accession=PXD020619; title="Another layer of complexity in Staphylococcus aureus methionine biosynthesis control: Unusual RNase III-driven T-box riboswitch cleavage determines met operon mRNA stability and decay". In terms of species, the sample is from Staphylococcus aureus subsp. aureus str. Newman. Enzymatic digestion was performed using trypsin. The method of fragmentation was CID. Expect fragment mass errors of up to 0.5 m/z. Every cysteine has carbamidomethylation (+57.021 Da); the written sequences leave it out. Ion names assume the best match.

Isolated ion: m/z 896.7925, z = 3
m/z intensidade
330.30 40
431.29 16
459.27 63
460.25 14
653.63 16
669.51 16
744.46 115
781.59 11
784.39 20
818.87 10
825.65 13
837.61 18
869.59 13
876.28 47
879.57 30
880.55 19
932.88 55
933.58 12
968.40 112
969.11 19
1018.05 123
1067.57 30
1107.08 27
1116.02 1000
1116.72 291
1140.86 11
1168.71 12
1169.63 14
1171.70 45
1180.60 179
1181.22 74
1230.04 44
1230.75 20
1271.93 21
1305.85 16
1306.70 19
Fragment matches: y15++ 876.28, y16++ +I 932.88, y17++ +A 968.40, y20++ +PVV 1116.02, y20+++ 744.46, y22++ +VE 1230.04, b3 +[Delta:H(2)C(2)]-FGV 330.30, b4 +E 459.27, b23++ 1271.93, b4 M+1 460.25
Possible identities:
* [Delta:H(2)C(2)]-FGVEPVVAINAFIHDTDAEVEYVK - strong
Mods: an acetaldehyde adduct on the N-terminus | Bonds covered: 7 of 23 | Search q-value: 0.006 | Protein match: Formate--tetrahydrofolate ligase (fhs, A6QHR5) | Taxon: Staphylococcus aureus | Precursor neutral mass: 2687.356 Da | Order not fixed by the main ion series: F1-G2, P5-V7, N10-V23